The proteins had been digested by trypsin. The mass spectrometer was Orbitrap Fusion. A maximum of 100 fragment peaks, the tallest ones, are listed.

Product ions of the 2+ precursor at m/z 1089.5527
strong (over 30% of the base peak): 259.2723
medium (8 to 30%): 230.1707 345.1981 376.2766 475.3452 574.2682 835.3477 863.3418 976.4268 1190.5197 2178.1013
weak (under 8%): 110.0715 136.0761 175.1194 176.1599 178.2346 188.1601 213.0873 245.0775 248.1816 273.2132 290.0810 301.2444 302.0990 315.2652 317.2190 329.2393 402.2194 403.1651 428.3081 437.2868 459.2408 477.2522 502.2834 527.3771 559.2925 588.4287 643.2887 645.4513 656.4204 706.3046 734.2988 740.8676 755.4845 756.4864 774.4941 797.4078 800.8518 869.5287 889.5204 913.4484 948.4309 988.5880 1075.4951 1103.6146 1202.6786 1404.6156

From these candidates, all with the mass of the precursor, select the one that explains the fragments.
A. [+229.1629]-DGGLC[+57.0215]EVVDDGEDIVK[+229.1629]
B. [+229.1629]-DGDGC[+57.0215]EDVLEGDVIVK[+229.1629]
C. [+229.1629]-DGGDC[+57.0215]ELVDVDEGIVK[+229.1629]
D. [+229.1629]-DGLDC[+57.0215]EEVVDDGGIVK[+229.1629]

C, namely [+229.1629]-DGGDC[+57.0215]ELVDVDEGIVK[+229.1629].

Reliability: 0.99
Interpreted peaks: 230.1707 [tag ion], 245.0775 [internal-DE], 290.0810 [internal-C[+57.0215]E], 302.0990 [internal-DEG], 345.1981 [b1], 376.2766 [y1], 402.2194 [b2], 403.1651 [internal-C[+57.0215]EL], 459.2408 [b3], 475.3452 [y2], 574.2682 [b4], 588.4287 [y3], 645.4513 [y4], 706.3046 [a5], 734.2988 [b5], 756.4864 [y5-H2O], 774.4941 [y5], 835.3477 [a6], 863.3418 [b6], 889.5204 [y6], 948.4309 [a7], 976.4268 [b7], 988.5880 [y7], 1075.4951 [b8], 1103.6146 [y8], 1190.5197 [b9], 1202.6786 [y9], 1404.6156 [b11], 2178.1013 [prec]